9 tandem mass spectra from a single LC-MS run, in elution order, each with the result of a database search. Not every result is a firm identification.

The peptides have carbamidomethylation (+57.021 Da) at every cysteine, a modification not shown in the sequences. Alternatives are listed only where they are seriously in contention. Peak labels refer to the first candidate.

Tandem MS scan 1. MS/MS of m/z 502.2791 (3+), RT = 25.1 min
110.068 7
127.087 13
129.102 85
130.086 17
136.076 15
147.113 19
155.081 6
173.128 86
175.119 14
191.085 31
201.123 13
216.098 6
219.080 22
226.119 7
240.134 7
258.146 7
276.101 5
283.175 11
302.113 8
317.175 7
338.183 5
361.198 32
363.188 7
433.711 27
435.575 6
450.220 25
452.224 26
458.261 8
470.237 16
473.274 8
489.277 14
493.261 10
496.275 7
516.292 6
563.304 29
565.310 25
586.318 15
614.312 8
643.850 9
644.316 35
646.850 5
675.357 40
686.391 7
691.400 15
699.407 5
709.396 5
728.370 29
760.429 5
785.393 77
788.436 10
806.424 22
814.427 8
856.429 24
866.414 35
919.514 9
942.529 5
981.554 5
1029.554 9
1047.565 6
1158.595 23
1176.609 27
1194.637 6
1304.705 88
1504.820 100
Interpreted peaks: y1-H2O 129.102, y1-NH3 130.086, y1 147.113, a2 173.128, b2 201.123, y2-H2O 258.146, y3 363.188, y11(3+) 435.575, y4 450.220, b4 458.261, prec-H2O(3+) 496.275, y5 563.304, b5 586.318, y11-H2O(2+) 643.850, y6 691.400, b6 699.407, y12(2+) 709.396, y7 806.424, b7 814.427, y8 919.514, b8 942.529, y9-H2O 1029.554, y9 1047.565, y10-H2O 1158.595, y10 1176.609, y11 1304.705, prec 1504.820
Possible sequences: {"SLKEQIDKLSSEK": 0.99}
Mods: none; Formula: C64H113N17O24; Precursor mass error: +0.7 ppm; Share of listed intensity explained: 52%; Species: Sordaria macrospora; Precursor neutral mass: 1503.815 Da; Order not fixed by the main ion series: S11-E12

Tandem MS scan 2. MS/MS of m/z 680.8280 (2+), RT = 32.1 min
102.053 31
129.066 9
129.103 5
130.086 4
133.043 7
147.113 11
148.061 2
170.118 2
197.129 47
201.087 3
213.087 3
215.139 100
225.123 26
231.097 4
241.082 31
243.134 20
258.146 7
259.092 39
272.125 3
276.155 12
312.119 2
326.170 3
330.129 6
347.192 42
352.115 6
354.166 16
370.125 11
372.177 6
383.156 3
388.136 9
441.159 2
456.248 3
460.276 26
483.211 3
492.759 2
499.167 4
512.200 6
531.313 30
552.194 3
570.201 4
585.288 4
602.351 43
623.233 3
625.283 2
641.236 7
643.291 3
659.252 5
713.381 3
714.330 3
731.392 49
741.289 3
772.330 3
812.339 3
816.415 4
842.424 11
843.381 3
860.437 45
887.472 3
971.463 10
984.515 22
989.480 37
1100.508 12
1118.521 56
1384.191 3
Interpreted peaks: a1 102.053, y1-H2O 129.103, y1-NH3 130.086, y1 147.113, EA internal 201.087, a2 215.139, b2-H2O 225.123, EE-CO internal 231.097, EE-H2O internal 241.082, b2 243.134, y2-H2O 258.146, EE internal 259.092, EAA internal 272.125, y2 276.155, EEA-H2O internal 312.119, EEA internal 330.129, y3 347.192, b3-H2O 354.166, EEE-H2O internal 370.125, b3 372.177, EEE internal 388.136, y4 460.276, b4-H2O 483.211, y5 531.313, y6 602.351, y7-H2O 713.381, y7 731.392, b6-H2O 741.289, y8-H2O 842.424, y8 860.437, y9-H2O 971.463, y9 989.480, y10-H2O 1100.508, y10 1118.521
Possible sequences: {"EIEEEEAALAEK": 0.99}
Mods: none; Formula: C57H93N13O25; Precursor mass error: +0.7 ppm; Share of listed intensity explained: 81%; Species: Sordaria macrospora; Precursor neutral mass: 1359.641 Da; Order not fixed by the main ion series: E1-I2

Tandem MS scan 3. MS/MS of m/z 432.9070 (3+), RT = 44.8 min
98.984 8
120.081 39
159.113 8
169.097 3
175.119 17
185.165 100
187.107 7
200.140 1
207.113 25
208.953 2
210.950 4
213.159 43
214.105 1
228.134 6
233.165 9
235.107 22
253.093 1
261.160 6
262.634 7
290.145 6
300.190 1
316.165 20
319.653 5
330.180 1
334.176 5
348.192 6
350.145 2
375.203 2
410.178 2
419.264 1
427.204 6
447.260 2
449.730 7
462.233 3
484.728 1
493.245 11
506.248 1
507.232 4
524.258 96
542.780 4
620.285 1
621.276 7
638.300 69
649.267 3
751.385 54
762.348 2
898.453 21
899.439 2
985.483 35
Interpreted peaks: F immonium 120.081, VS-CO internal 159.113, VS-H2O internal 169.097, y1 175.119, a2 185.165, VS internal 187.107, LN-CO internal 200.140, SF-CO internal 207.113, b2 213.159, y3(2+) 214.105, LN internal 228.134, FL-CO internal 233.165, SF internal 235.107, HD internal 253.093, FL internal 261.160, y4(2+) 262.634, y2 290.145, LVS internal 300.190, VSF-H2O internal 316.165, y5(2+) 319.653, SFL-H2O internal 330.180, VSF internal 334.176, SFL internal 348.192, PHD internal 350.145, FLN internal 375.203, y3-NH3 410.178, y3 427.204, LVSF internal 447.260, y7(2+) 449.730, SFLN internal 462.233, y8-NH3(2+) 484.728, y8(2+) 493.245, y4-H2O 506.248, y4-NH3 507.232, y4 524.258, y9(2+) 542.780, y5-H2O 620.285, y5-NH3 621.276, y5 638.300, y6 751.385, y7 898.453, y8 985.483
Possible sequences: {"VLVSFLNPHDR": 0.99}
Mods: none; Formula: C59H93N17O16; Precursor mass error: +0.4 ppm; Share of listed intensity explained: 97%; Species: Sordaria macrospora; Precursor neutral mass: 1295.699 Da; Order not fixed by the main ion series: V1-L2

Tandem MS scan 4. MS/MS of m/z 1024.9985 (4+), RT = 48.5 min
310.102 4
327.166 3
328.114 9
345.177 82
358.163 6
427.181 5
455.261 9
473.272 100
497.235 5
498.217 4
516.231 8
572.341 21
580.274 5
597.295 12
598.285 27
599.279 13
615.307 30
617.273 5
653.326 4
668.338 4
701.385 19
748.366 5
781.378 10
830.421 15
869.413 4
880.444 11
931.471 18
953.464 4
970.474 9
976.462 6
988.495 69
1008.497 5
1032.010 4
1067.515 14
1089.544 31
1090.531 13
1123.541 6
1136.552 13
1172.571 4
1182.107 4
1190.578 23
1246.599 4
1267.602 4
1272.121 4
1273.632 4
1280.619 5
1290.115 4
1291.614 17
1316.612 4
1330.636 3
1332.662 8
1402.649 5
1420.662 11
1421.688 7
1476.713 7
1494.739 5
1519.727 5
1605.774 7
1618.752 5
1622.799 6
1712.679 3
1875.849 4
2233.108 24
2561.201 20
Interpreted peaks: y4-H2O 327.166, y4 345.177, y5-H2O 455.261, y5 473.272, b4-NH3 497.235, y6 572.341, b5-H2O 597.295, b5-NH3 598.285, b5 615.307, PPTTQQ internal 653.326, y7 701.385, y8 830.421, y9 931.471, y10-H2O 970.474, y10 988.495, b19(2+) 1032.010, b20(2+) 1067.515, y11 1089.544, y12-H2O 1172.571, y12 1190.578, y13-H2O 1273.632, b24-H2O(2+) 1280.619, y13 1291.614, b25-NH3(2+) 1330.636, y14-H2O 1402.649, y14 1420.662, b13 1494.739, y15 1519.727, b14-NH3 1605.774, b14 1622.799, b21 2233.108, b24-NH3 2561.201
Possible sequences: {"QQKETPPTTQQQVQQSGPAAVEESVETTTGTEEVKPTGA": 0.90}
Mods: none; Formula: C170H278N48O69; Precursor mass error: -1.7 ppm; Share of listed intensity explained: 76%; Species: Sordaria macrospora; Precursor neutral mass: 4095.965 Da; Order not fixed by the main ion series: Q1-T5, P6-V13, Q15-A19, E22-S24, P36-A39

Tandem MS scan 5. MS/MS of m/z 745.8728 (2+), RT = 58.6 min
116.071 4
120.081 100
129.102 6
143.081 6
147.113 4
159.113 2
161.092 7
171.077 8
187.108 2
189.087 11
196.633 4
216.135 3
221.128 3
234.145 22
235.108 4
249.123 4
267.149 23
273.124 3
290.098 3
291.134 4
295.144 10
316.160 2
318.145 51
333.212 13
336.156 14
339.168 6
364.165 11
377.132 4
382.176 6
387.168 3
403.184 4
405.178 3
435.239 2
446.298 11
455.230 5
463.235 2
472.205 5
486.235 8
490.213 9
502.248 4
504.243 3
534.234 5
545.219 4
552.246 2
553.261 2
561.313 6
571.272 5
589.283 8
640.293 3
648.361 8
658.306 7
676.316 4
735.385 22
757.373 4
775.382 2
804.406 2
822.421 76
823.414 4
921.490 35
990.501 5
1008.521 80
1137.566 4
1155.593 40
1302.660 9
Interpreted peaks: F immonium 120.081, y1-H2O 129.102, y1 147.113, SV-CO internal 159.113, a2 161.092, b2-H2O 171.077, SV internal 187.108, b2 189.087, y2-H2O 216.135, TF-CO internal 221.128, y2 234.145, FS internal 235.108, TF internal 249.123, FF-CO internal 267.149, SSD internal 290.098, FF internal 295.144, b3-H2O 318.145, y3 333.212, b3 336.156, FFS-H2O internal 364.165, SSSD internal 377.132, FFS internal 382.176, SSDL internal 403.184, y4 446.298, b5-H2O 552.246, y6 648.361, y7 735.385, y8-H2O 804.406, y8 822.421, y9 921.490, y10-H2O 990.501, y10 1008.521, y11 1155.593, y12 1302.660
Possible sequences: {"STFFSVSSSDLVSK": 0.99}
Mods: none; Formula: C66H103N15O24; Precursor mass error: +0.7 ppm; Share of listed intensity explained: 82%; Species: Sordaria macrospora; Precursor neutral mass: 1489.731 Da; Order not fixed by the main ion series: S1-T2, S9-D10

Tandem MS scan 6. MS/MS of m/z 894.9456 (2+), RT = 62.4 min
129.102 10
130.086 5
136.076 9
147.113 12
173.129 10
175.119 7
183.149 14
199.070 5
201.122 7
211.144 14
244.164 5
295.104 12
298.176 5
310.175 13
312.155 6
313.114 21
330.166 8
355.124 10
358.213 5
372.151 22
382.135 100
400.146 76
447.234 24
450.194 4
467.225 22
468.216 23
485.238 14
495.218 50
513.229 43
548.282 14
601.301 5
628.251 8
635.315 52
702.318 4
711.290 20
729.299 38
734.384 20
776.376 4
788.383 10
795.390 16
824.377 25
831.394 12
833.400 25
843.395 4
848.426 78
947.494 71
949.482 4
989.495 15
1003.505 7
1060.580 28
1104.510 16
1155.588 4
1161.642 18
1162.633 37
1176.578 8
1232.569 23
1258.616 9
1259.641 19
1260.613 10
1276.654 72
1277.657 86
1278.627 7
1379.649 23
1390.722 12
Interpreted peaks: y1-H2O 129.102, y1-NH3 130.086, Y immonium 136.076, y1 147.113, SI-CO internal 173.129, b2 199.070, SI internal 201.122, b3-H2O 295.104, y2 310.175, IDT-H2O internal 312.155, b3 313.114, IDT internal 330.166, a4 372.151, b4-H2O 382.135, b4 400.146, y3 447.234, a5 485.238, b5-H2O 495.218, b5 513.229, y4 548.282, b6 628.251, y5 635.315, b7-H2O 711.290, b7 729.299, y6 734.384, b8-H2O 824.377, y7-NH3 831.394, y7 848.426, y8 947.494, y9 1060.580, y11 1276.654, y11 M+1 1277.657
Possible sequences: {"[Gln->pyro-Glu]-QSNSIDTLVNVSTHYK": 0.99}
Mods: cyclisation to pyroglutamate on the N-terminus; Formula: C77H121N21O28; Precursor mass error: +4.3 ppm; Share of listed intensity explained: 71%; Species: Sordaria macrospora; Precursor neutral mass: 1787.877 Da; Order not fixed by the main ion series: Q1-S2

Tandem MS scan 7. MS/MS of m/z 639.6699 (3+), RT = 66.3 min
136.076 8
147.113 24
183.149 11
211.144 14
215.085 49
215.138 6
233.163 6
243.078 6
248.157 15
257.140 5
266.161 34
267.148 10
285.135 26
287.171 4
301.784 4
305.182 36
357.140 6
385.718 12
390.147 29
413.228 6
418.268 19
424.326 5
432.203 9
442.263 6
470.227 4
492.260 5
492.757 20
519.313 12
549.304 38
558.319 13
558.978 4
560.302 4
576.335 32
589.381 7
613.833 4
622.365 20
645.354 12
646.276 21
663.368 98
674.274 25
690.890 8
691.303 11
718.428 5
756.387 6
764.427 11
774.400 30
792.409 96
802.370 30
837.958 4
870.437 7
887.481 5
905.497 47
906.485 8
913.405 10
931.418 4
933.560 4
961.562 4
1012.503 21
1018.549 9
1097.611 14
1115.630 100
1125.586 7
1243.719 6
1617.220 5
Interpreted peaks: y1 147.113, b4 442.263, y9-H2O 887.481, y9 905.497, b10 1012.503
Possible sequences: {"LQVTASHGM[Oxidation]AEFVAAVAAK": 0.40}
Precursor neutral mass: 1915.988 Da

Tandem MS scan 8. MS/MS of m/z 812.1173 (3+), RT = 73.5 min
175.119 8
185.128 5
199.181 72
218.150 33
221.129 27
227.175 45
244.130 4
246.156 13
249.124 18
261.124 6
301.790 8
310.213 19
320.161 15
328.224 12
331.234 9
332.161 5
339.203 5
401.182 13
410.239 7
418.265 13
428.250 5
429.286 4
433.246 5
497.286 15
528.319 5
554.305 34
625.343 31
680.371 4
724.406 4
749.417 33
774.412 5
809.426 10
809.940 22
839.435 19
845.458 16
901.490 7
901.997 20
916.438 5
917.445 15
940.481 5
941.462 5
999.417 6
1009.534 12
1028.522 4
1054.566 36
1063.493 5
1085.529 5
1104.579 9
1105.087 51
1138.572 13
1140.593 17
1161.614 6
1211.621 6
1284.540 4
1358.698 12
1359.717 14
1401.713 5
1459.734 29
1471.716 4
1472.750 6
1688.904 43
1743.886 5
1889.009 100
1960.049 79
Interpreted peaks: LA internal 185.128, a2 199.181, y2 218.150, TF-CO internal 221.129, b2 227.175, TF internal 249.124, PY internal 261.124, b3-H2O 310.213, TFA internal 320.161, b3 328.224, y3 331.234, PYA internal 332.161, y4 418.265, LTFA internal 433.246, b5-H2O 528.319, y7 749.417, y15(2+) 809.426, y17(2+) 901.490, y21(2+) 1104.579, y16 1688.904, y18 1889.009, y19 1960.049
Possible sequences: {"LLTFASLAASTPNREIPYASIAK": 0.99}
Mods: none; Formula: C111H180N28O33; Precursor mass error: +1.4 ppm; Share of listed intensity explained: 53%; Species: Sordaria macrospora; Precursor neutral mass: 2433.330 Da; Order not fixed by the main ion series: A9-I16, P17-A19, A22-K23

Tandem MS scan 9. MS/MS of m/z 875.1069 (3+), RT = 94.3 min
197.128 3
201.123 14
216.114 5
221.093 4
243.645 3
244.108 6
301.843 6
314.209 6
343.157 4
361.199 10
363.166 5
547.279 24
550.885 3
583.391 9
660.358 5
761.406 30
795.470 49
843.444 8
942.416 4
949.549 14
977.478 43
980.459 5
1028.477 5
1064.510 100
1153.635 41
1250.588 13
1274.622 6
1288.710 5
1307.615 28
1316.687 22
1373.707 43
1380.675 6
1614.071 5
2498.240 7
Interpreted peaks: b2 201.123, GW-CO internal 216.114, GY internal 221.093, GW internal 244.108, b3 314.209, y2 361.199, y3 547.279, b5 583.391, y4 660.358, y5 761.406, b7 795.470, b9 949.549, y7 977.478, y8 1064.510, b11 1153.635, y9 1250.588, y10 1307.615, b12 1316.687, b13 1373.707
Possible sequences: {"SLLIRPDPGFGYGWSTDTLWWR": 0.99}
Mods: none; Formula: C125H175N31O32; Precursor mass error: -1.2 ppm; Share of listed intensity explained: 86%; Species: Sordaria macrospora; Precursor neutral mass: 2622.299 Da; Order not fixed by the main ion series: S1-L2, I4-R5, P6-D7, P8-G9, F10-G11, T16-D17, W21-R22

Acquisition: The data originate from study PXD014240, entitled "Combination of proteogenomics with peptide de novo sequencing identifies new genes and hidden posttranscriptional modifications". The sample is from Sordaria macrospora. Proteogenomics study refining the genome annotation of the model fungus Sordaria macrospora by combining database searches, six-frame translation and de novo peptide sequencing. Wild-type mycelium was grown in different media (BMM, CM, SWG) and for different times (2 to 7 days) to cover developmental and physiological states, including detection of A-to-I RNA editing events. The sample: strain: R19027 (wild type); genotype: wild type; genome: PRJNA391581; material: mycelium; time: 7 days; medium: BMM liquid medium; method: trypsin digestion, pH 8. Protein digestion was performed with trypsin.